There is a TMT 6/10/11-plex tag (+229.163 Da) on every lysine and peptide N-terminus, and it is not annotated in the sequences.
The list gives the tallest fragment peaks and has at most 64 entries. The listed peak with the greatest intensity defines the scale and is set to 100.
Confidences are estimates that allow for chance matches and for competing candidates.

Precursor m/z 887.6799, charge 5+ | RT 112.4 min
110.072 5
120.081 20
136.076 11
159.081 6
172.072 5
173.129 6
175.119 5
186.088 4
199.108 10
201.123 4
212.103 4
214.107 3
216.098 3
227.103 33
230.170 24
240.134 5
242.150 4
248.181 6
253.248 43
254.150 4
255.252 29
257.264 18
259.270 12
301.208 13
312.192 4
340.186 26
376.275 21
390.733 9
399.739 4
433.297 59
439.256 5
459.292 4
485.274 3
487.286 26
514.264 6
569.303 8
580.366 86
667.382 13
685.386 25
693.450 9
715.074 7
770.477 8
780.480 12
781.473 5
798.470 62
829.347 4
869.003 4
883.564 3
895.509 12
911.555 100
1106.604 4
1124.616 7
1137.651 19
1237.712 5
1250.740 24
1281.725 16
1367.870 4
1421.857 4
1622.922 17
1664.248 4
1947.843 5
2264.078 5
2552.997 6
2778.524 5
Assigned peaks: {"y1": 376.275, "y2": 433.297, "y3": 580.366, "y4": 693.450, "y5": 780.480, "y6": 895.509, "y9": 1124.616, "b1": 301.208, "b2": 487.286, "b4": 685.386, "b5": 798.470, "b6": 911.555, "b8": 1137.651, "b9": 1250.740, "y6-H2O++": 439.256, "y9-H2O": 1106.604, "b4-H2O": 667.382, "a2": 459.292, "a5": 770.477, "a6": 883.564, "int NG": 172.072, "int SL-CO": 173.129, "int NA": 186.088, "int PT": 199.108, "int SL": 201.123, "int SQ": 216.098, "int PE": 227.103, "int LQ": 242.150, "int PTL": 312.192, "int LPE": 340.186, "F immonium": 120.081, "Y immonium": 136.076, "tag ion": 230.170}
Sequence: AWPTLLPELVASLQNASQANDYTSINGILGTADSIFGK (high)
Precursor mass error: +2.4 ppm
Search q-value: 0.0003
Organism: Pisum sativum
Precursor neutral mass: 4433.363 Da

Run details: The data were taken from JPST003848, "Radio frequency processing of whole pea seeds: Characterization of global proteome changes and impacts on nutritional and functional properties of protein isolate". Taxon: Lathyrus oleraceus subsp. oleraceus. The sample: material: seed protein isolate. Digestion of the proteins employed trypsin. MS/MS acquired on Q Exactive.